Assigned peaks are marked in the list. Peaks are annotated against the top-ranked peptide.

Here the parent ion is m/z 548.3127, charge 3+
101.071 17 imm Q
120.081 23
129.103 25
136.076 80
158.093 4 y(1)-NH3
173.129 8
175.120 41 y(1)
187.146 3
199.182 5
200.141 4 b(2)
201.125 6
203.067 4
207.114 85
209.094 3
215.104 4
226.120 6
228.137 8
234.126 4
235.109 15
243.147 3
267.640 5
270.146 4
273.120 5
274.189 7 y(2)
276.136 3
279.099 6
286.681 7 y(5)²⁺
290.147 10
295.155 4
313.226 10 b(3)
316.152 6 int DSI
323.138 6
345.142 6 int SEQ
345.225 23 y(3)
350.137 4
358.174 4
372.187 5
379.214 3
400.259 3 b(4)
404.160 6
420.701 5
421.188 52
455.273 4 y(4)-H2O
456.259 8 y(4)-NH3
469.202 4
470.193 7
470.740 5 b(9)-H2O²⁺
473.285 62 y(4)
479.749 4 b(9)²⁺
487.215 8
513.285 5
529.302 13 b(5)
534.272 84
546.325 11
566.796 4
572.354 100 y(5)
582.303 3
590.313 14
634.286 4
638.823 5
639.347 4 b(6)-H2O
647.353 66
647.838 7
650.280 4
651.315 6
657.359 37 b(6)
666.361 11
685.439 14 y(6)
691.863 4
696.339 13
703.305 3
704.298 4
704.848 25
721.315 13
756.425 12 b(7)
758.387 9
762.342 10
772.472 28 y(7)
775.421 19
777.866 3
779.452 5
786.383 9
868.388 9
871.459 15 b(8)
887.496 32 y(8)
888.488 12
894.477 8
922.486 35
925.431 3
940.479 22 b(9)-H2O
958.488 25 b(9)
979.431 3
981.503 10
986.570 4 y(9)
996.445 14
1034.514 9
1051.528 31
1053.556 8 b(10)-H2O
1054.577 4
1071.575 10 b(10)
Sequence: KAISEQVDSIVQAVR - very strong, 99%
Modifications: none; Calculated monoisotopic mass: 1641.9050 Da; Precursor mass error: +6.9 ppm; Bonds covered: 13 of 14; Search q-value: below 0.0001; Protein: Cell shape-determining protein MreB (mreB-1, Q72DZ0); Position in protein: 259-273; Taxon: Nitratidesulfovibrio vulgaris; Order taken from the database: K1-A2
Likely co-fragmented peptide: AYDNKEFQIIMDR (3+), giving b(2) at 235.109; y(2) at 290.147; b(3) at 350.137; y(3) at 421.188; y(4) at 534.272; y(5) at 647.353; b(6) at 721.315; y(6) at 775.421; b(7) at 868.388; y(7) at 922.486; b(8) at 996.445; y(8) at 1051.528

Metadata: Species listed for the study: Nitratidesulfovibrio vulgaris str. Hildenborough and Methanococcus maripaludis S2. Sample conditions: material: whole cells; medium: CCMA medium, anaerobic, 37 °C; time: stationary phase. Proteolysis was carried out with trypsin. The peptide ions were fragmented by HCD; the mass spectrometer was Orbitrap Exploris 480.